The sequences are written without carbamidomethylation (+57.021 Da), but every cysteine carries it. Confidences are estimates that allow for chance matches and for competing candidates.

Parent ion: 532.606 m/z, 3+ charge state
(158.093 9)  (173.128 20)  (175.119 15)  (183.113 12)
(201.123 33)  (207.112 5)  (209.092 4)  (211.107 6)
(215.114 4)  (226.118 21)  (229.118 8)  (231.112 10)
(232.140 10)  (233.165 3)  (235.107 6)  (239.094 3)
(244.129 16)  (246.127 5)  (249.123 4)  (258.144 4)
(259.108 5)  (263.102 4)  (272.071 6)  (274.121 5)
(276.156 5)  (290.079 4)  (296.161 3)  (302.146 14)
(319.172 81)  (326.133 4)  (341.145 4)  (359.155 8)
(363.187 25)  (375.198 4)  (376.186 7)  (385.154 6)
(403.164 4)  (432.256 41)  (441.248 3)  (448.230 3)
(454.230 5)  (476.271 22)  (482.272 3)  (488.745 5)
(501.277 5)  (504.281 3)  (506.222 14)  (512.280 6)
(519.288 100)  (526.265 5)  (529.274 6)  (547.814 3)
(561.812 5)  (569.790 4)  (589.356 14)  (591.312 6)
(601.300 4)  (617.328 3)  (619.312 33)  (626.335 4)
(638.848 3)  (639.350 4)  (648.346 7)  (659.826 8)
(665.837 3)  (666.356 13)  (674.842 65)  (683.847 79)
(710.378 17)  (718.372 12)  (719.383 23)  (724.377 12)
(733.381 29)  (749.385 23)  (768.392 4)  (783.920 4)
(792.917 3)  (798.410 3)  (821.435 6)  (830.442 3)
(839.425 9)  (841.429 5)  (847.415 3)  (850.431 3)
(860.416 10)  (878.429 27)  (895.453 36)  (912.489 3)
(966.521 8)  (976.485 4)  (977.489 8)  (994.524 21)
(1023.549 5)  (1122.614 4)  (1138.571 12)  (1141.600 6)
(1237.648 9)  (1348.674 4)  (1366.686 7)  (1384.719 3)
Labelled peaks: 619.312 [b5], 878.429 [y7], 363.187 [y3], 749.385 [y6], 476.271 [y4], 226.118 [b2-H2O], 244.129 [b2], 506.222 [b4], 589.356 [y5], 718.372 [b6], 860.416 [y7-H2O], 1237.648 [y10], 359.155 [b3], 977.489 [y8], 376.186 [internal DFL], 591.312 [a5], 385.154 [internal ECL-H2O], 276.156 [y2], 403.164 [internal ECL], 258.144 [y2-H2O], 601.300 [b5-H2O], 341.145 [b3-H2O], 375.198 [y6 2+], 504.281 [internal KDFL], 847.415 [b7]
Sequence: DKDFLVECLLSEK, high
Modifications: only the fixed ones
Monoisotopic mass: 1594.7913 Da
Matched intensity: 24%
Bond coverage: 10 of 12
Protein's organism: Aquifex aeolicus
Measured neutral mass: 1594.796 Da
Probable second peptide in the scan: EFGGEVHAEISYTR, charge 3, m/z 532.26; its peaks: 175.119 [y1], 526.265 [y4], 639.350 [y5], 768.392 [y6], 839.425 [y7], 976.485 [y8]

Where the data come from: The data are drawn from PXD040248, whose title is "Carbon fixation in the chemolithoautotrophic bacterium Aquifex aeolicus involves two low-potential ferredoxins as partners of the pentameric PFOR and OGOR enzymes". Organism: Aquifex aeolicus. The digesting enzyme was trypsin. MS instrument: Q Exactive | fragmentation: HCD.